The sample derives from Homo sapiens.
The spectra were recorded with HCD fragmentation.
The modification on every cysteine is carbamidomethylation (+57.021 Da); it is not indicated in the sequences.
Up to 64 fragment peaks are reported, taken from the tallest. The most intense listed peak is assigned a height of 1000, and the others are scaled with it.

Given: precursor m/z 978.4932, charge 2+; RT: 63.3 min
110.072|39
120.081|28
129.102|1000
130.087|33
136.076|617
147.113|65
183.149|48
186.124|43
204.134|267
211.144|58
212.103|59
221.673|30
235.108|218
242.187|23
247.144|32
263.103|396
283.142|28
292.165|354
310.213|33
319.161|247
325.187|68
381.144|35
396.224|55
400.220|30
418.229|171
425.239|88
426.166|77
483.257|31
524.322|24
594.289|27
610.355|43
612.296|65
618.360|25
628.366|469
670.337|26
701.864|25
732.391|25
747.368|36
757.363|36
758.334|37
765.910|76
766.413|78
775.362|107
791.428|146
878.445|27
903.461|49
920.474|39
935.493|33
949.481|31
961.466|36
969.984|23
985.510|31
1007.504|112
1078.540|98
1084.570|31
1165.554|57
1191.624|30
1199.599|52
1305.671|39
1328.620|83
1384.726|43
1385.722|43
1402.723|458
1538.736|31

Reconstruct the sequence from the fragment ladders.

The 2+ precursor at m/z 978.4932 corresponds to a neutral mass of 1954.972 Da.

For the y series, read from the C-terminus and start from water plus a proton (19.018):
y1 147.113: +128.095 = K
y2 204.134: +57.021 = G
y3 319.161: +115.027 = D
y4 418.229: +99.068 = V
y6 628.366: +210.137 = possibly L/I + P
y7 791.428: +163.062 = Y
y8 920.474: +129.046 = E
y9 1007.504: +87.030 = S
y10 1078.540: +71.036 = A
y11 1191.624: +113.084 = L/I
y12 1305.671: +114.047 = N
y13 1402.723: +97.052 = P
From: last y ion; to: whole peptide (MH+); difference: 553.26 = an unassigned stretch

Stepping through the b ions from the N-terminus, beginning from a proton (1.007):
b2 263.103: +262.096 = possibly D + F, or M + M
b3 426.166: +163.063 = Y
b 878.445: +452.279 = an unassigned stretch
b 949.481: +71.036 = A
b 1165.554: +216.073 = possibly D + T, or E + S
b 1328.620: +163.066 = Y

Between the cleavages of b 426.166 and y 1402.723, by the precursor mass: 128.10 = K

Sequence with mass gaps: <gap 262.096>YKPNLASEY<gap 210.137>VDGK. L is written for L/I.

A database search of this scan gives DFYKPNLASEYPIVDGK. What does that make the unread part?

- DF: calculated 262.095, observed 262.096
- PI: calculated 210.137, observed 210.137
Calculated mass 1954.968 Da; observed 1954.972 Da.

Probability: 0.99
Peaks accounted for: {"Imm-F": 120.08, "y1-H2O": 129.10, "y1-NH3": 130.09, "Imm-Y": 136.08, "y1": 147.11, "internal-PI-CO": 183.15, "y2-H2O": 186.12, "y2": 204.13, "internal-PI": 211.14, "internal-PN": 212.10, "a2": 235.11, "b2": 263.10, "internal-YK": 292.17, "internal-PIV": 310.21, "y3": 319.16, "internal-PNL": 325.19, "internal-PNLA": 396.22, "y4-H2O": 400.22, "y4": 418.23, "internal-PIVD": 425.24, "b3": 426.17, "internal-PNLAS": 483.26, "y6-H2O": 610.36, "internal-PNLASE": 612.30, "y6": 628.37, "y13 2+": 701.86, "y14 2+": 765.91, "y14 2+ 13C": 766.41, "y7": 791.43, "b7": 878.45, "y8": 920.47, "b8": 949.48, "precursor-NH3 2+": 969.98, "y9": 1007.50, "y10": 1078.54, "b10": 1165.55, "y11": 1191.62, "y12": 1305.67, "b11": 1328.62, "y13": 1402.72}